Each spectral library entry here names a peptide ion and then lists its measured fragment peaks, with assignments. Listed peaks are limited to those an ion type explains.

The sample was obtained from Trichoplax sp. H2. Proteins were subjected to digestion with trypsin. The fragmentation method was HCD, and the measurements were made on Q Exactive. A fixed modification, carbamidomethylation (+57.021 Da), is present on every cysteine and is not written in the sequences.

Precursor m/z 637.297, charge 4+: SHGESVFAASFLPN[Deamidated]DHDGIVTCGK
183.1122 5 internal VT-H2O
201.1221 31 internal VT
204.1334 12 y(2)
207.1119 19 internal SF-CO
219.1477 33 internal VF-CO
225.0967 11 b(2)
235.1062 16 internal SF
247.1429 14 internal VF
328.1128 5 internal PN[Deamidated]D
364.1642 13 y(3)
438.5285 5 y(12) 3+
465.2104 19 y(4)
551.2528 20 y(10) 2+
579.2495 16 b(6)-H2O
597.2587 34 b(6)
608.7639 12 y(11) 2+
648.2815 18 y(12)-H2O 2+
657.2874 100 y(12) 2+
713.8326 16 y(13) 2+
734.3821 15 y(7)
744.3319 30 b(7)
787.3671 5 y(14) 2+
815.3638 21 b(8)
849.3856 13 b(16) 2+
886.3953 5 b(9)
955.4261 14 b(10)-H2O
1102.4910 5 b(11)-H2O
1313.5684 14 y(12)
Reliability: 0.98